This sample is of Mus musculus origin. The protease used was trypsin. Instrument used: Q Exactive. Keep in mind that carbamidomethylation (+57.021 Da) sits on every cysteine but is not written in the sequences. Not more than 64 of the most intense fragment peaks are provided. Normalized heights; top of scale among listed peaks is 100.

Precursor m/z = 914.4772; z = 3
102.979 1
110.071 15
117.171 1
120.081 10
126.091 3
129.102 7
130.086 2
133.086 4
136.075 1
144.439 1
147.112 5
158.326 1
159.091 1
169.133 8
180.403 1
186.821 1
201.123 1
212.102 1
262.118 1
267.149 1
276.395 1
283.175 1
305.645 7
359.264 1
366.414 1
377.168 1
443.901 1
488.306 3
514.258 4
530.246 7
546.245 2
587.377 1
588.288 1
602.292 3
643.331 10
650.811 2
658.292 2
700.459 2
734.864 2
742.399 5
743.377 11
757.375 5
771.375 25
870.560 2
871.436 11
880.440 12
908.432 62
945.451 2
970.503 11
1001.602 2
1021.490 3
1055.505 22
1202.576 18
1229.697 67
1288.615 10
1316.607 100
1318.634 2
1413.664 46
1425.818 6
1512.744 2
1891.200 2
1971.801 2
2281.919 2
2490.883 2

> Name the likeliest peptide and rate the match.
[Gln->pyro-Glu]-QDRFAGLHFFNPVPMMK[Acetyl]LVEVIK (high, 99%)

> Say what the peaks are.
147.11 is y1 | 359.26 is y3 | 488.31 is y4 | 587.38 is y5 | 700.46 is y6 | 870.56 is y7 | 1001.60 is y8 | 1229.70 is y10 | 1425.82 is y12 | 658.29 is b6 | 771.38 is b7 | 908.43 is b8 | 1055.51 is b9 | 1202.58 is b10 | 1316.61 is b11 | 1413.66 is b12 | 1512.74 is b13 | 1021.49 is b17(2+) | 129.10 is y1-18 | 130.09 is y1-17 | 743.38 is a7 | 880.44 is a8 | 1288.62 is a11 | 212.10 is int(NP) | 262.12 is int(FN) | 530.25 is int(PMMK[Acetyl]) | 546.25 is int(HFFN) | 643.33 is int(PMMK[Acetyl]L) | 742.40 is int(PMMK[Acetyl]LV) | 110.07 is immonium H | 120.08 is immonium F | 126.09 is immonium K(ac)-17